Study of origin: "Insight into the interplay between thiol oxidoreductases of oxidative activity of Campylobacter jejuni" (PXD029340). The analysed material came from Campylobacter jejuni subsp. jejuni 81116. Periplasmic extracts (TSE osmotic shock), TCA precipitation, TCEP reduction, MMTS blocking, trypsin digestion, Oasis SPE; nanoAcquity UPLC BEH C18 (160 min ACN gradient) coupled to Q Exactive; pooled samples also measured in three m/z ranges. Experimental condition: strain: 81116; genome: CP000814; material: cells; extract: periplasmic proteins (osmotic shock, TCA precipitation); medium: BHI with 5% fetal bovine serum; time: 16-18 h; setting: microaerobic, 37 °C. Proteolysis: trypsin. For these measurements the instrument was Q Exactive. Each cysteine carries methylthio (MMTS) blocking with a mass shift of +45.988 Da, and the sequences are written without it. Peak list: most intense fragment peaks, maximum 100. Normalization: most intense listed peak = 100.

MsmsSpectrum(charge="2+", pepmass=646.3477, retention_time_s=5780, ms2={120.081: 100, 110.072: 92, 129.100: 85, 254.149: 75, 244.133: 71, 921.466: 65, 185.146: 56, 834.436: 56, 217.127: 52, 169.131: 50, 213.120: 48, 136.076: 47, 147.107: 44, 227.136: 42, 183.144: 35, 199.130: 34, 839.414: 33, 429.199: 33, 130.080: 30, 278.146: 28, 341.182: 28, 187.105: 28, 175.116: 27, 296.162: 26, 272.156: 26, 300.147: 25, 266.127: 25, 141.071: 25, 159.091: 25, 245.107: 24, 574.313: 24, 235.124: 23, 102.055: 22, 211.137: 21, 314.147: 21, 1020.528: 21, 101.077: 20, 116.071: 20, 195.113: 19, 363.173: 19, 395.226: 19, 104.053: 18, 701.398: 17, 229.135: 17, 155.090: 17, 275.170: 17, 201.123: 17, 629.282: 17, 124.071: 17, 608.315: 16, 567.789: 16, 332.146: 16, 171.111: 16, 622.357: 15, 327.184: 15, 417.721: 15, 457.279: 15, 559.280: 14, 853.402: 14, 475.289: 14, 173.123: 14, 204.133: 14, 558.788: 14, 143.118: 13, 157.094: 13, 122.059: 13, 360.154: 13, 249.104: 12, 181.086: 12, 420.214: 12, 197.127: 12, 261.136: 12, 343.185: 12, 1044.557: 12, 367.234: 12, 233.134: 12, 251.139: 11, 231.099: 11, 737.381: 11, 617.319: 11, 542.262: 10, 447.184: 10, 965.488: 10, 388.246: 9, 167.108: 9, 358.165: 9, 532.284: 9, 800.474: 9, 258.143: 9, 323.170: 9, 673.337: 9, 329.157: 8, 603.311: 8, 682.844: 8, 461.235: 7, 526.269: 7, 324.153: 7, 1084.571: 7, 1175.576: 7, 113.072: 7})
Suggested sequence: GTLVSPDFSLAGK, secure
Precursor error: -0.9 ppm
Intensity explained: 22%
Cleavages seen: 8 of 12
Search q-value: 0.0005
Order taken from the database: G1-L3, S9-L10, G12-K13
Ion assignments: 204.13 (y2 +GK), 275.17 (y3 +A), 475.29 (y5 +SL), 622.36 (y6 +F), 737.38 (y7 +D), 834.44 (y8 +P), 417.72 (y8²⁺), 921.47 (y9 +S), 461.24 (y9²⁺), 1020.53 (y10 +V), 272.16 (b3 +GTL), 187.11 (y2-NH3), 258.14 (y3-NH3), 457.28 (y5-H2O), 254.15 (b3-H2O), 360.15 (int(PDF)), 447.18 (int(SPDF)), 120.08 (imm. F)